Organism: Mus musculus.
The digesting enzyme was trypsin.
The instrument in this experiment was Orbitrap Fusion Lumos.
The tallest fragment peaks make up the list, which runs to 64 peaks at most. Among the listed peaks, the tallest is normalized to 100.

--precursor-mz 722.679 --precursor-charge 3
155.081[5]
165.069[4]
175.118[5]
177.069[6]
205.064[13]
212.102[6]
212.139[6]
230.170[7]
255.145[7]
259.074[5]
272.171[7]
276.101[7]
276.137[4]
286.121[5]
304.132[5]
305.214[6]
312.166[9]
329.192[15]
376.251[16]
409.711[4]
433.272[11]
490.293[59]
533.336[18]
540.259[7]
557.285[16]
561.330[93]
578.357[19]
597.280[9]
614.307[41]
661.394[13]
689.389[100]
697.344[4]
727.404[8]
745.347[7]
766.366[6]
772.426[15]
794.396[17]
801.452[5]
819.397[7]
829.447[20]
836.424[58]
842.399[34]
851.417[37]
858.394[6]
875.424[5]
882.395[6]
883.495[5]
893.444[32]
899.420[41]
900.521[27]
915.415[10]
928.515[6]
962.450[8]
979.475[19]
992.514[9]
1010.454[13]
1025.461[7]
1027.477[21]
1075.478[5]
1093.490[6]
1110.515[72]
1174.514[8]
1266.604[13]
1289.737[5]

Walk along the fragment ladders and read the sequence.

Precursor (3+) at m/z 722.679: neutral mass 2165.015 Da.

Beginning at water plus a proton (19.018), read the y ions from the C-terminus:
y1 175.118: +156.100 = R
y2 272.171: +97.053 = P
y3 329.192: +57.021 = G
y5 557.285: +228.093 = possibly D + L/I, or E + V, or M + P, or N + N
y6 614.307: +57.022 = G
y7 745.347: +131.040 = M
y8 842.399: +97.052 = P
y9 899.420: +57.021 = G
y10 1027.477: +128.057 = Q
y11 1174.514: +147.037 = M(+15.99)
Subtracting the last y ion from MH+: 991.51 = a gap of unknown composition

b ladder, read from the N-terminal end, beginning with a proton (1.007):
b1 376.251: +375.244 = A with the terminal +304.21
b2 433.272: +57.021 = G
b3 490.293: +57.021 = G
b4 561.330: +71.037 = A
b5 689.389: +128.059 = Q
b6 836.424: +147.035 = M(+15.99)
b7 893.444: +57.020 = G
b8 992.514: +99.070 = V

Result: [TMTpro]-AGGAQM[Oxidation]GVM[Oxidation]QGPMG<gap 228.093>GPR, incomplete where a mass is shown.

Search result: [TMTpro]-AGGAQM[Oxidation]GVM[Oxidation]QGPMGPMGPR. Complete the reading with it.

PM weighs 228.093, for the gap of 228.093.
Its calculated mass is 2165.017 Da, and the precursor gives 2165.015.

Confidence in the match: 99%
Assignments: 689.39 is b5, 561.33 is b4, 1110.52 is y11-CH4SO, 490.29 is b3, 836.42 is b6, 614.31 is y6, 899.42 is y9, 842.40 is y8, 893.44 is b7, 1027.48 is y10, 829.45 is b7-CH4SO, 533.34 is a4, 376.25 is b1, 557.29 is y5, 329.19 is y3, 772.43 is b6-CH4SO, 205.06 is int. M[Oxidation]G, 1010.45 is y10-NH3, 661.39 is a5, 1266.60 is y13-CH4SO, 433.27 is b2, 992.51 is b8, 597.28 is y6-NH3, 312.17 is y3-NH3, 1174.51 is y11, 540.26 is y5-NH3, 255.15 is y2-NH3, 819.40 is b6-NH3, 272.17 is y2, 276.10 is int. QM[Oxidation], 745.35 is y7, 177.07 is int. M[Oxidation]G-CO, 928.52 is b8-CH4SO, 305.21 is intact tag, 882.40 is y9-NH3, 175.12 is y1, 286.12 is int. GPM, 304.13 is int. M[Oxidation]GV, 155.08 is int. GP